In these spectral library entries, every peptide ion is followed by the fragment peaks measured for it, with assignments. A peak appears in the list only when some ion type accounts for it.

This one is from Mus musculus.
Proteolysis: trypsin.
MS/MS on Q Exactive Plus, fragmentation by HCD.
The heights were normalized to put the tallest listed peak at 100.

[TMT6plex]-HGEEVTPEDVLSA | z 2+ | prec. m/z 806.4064
102.06 = 3% Imm-E
110.07 = 3% Imm-H
159.08 = 2% y2-H2O
173.13 = 5% internal VT-CO
177.09 = 12% y2
183.11 = 2% internal VT-H2O
185.16 = 3% internal VL-CO
187.11 = 4% internal DV-CO
199.11 = 11% internal TP
201.12 = 11% internal VT
213.16 = 3% internal VL
215.10 = 3% internal DV
227.10 = 20% internal PE
230.17 = 11% whole tag
272.16 = 3% y3-H2O
290.17 = 3% y3
324.12 = 2% internal PED-H2O
339.23 = 3% a1
342.13 = 100% internal PED
367.23 = 11% b1
424.25 = 2% b2
432.72 = 15% b6-H2O++
441.20 = 13% internal PEDV
441.73 = 14% b6++
443.18 = 17% internal TPED
490.26 = 2% b7++
525.30 = 2% a3
553.29 = 10% b3
554.78 = 2% b8++
603.28 = 5% b9-H2O++
612.29 = 23% b9++
654.34 = 4% a4
682.34 = 33% b4
753.41 = 9% a5
781.40 = 39% b5
854.46 = 7% a6
864.44 = 26% b6-H2O
882.45 = 59% b6
1108.55 = 2% b8
1223.57 = 18% b9
1322.64 = 3% b10
P(correct): 99%

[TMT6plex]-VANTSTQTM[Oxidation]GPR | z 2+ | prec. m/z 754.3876
112.09 = 1% Imm-R-NH3
158.09 = 2% y1-NH3
175.12 = 4% y1
230.17 = 29% whole tag
255.14 = 7% y2-NH3
272.17 = 2% y2
301.24 = 14% a1
312.17 = 5% y3-NH3
329.19 = 4% y3
329.24 = 12% b1
372.28 = 1% a2
400.27 = 6% b2
412.23 = 1% y4-CH4SO
486.32 = 2% a3
514.32 = 5% b3
615.36 = 2% b4
702.40 = 4% b5
722.39 = 100% precursor-CH4SO++
742.38 = 2% y7-CH4SO
803.45 = 3% b6
829.41 = 1% y8-CH4SO
930.46 = 2% y9-CH4SO
931.50 = 3% b7
1004.55 = 2% a8
1014.53 = 2% b8-H2O
1032.54 = 2% b8
1044.50 = 4% y10-CH4SO
1115.54 = 10% y11-CH4SO
1172.60 = 1% b10-CH4SO
P(correct): 99%

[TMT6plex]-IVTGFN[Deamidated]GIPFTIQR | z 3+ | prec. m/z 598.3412
120.08 = 66% Imm-F
145.06 = 9% internal N[Deamidated]G-CO
158.09 = 7% y1-NH3
159.08 = 4% internal TG
173.06 = 3% internal N[Deamidated]G
175.12 = 33% y1
217.13 = 35% internal PF-CO
230.17 = 38% whole tag
240.13 = 7% internal VTG-H2O
245.13 = 18% internal PF
249.12 = 3% internal FT
258.14 = 4% internal VTG
286.15 = 12% y2-NH3
303.18 = 7% y2
315.26 = 17% a1
320.12 = 4% internal GFN[Deamidated]
328.16 = 11% internal PFT-H2O
343.25 = 37% b1
346.17 = 19% internal PFT
372.21 = 5% y6-H2O++
381.22 = 16% y6++
399.23 = 3% y3-NH3
414.33 = 4% a2
416.26 = 7% y3
442.32 = 29% b2
517.31 = 35% y4
525.36 = 3% b3-H2O
543.37 = 18% b3
582.38 = 5% b4-H2O
600.39 = 47% b4
646.37 = 7% y5-H2O
664.38 = 29% y5
719.46 = 15% a5
744.40 = 6% y6-NH3
747.46 = 28% b5
761.43 = 100% y6
862.48 = 11% b6
891.51 = 12% a7
919.50 = 46% b7
P(correct): 99%

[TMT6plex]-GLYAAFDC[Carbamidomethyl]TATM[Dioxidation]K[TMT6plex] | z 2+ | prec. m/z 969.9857
120.08 = 6% Imm-F
136.08 = 12% Imm-Y
230.17 = 100% whole tag
259.20 = 6% a1
287.19 = 34% b1
372.28 = 26% a2
376.27 = 25% y1
400.27 = 42% b2
535.34 = 15% a3
539.30 = 11% y2
563.34 = 38% b3
606.38 = 7% a4
634.37 = 36% b4
640.35 = 14% y3
677.42 = 5% a5
705.41 = 24% b5
711.39 = 10% y4
812.44 = 5% y5
824.49 = 3% a6
852.48 = 7% b6
960.98 = 4% precursor-H2O++
961.48 = 5% precursor-H2O++ isotope
967.51 = 21% b7
972.46 = 20% y6
1087.49 = 10% y7
1127.54 = 5% b8
1228.59 = 4% b9
1234.56 = 12% y8
1305.60 = 12% y9
1376.64 = 8% y10
1539.69 = 6% y11
P(correct): 90%

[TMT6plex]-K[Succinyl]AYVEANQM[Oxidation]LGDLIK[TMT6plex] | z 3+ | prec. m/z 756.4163
101.07 = 6% Imm-Q
102.06 = 6% Imm-E
136.08 = 31% Imm-Y
186.09 = 7% internal AN
229.12 = 11% internal VE
230.17 = 42% whole tag
233.13 = 7% internal M[Oxidation]L-CO
243.11 = 10% internal NQ
261.13 = 5% internal M[Oxidation]L
276.10 = 5% internal QM[Oxidation]
286.14 = 9% internal LGD
314.14 = 4% internal ANQ
346.69 = 7% b3++
376.27 = 100% y1
390.14 = 4% internal NQM[Oxidation]
396.23 = 13% b4++
458.28 = 22% b1
460.75 = 9% b5++
489.36 = 50% y2
496.27 = 4% b6++
501.32 = 4% a2
529.32 = 40% b2
602.44 = 33% y3
617.32 = 14% b8++
664.38 = 11% a3
682.32 = 5% b9-NH3++
690.83 = 7% b9++
692.38 = 66% b3
717.47 = 15% y4
763.45 = 8% a4
774.49 = 44% y5
779.43 = 10% y12-H2O++
791.45 = 38% b4
887.57 = 21% y6
892.50 = 4% a5
920.49 = 33% b5
970.61 = 6% y7-CH4SO
991.53 = 16% b6
1105.57 = 10% b7
1233.63 = 6% b8
P(correct): 90%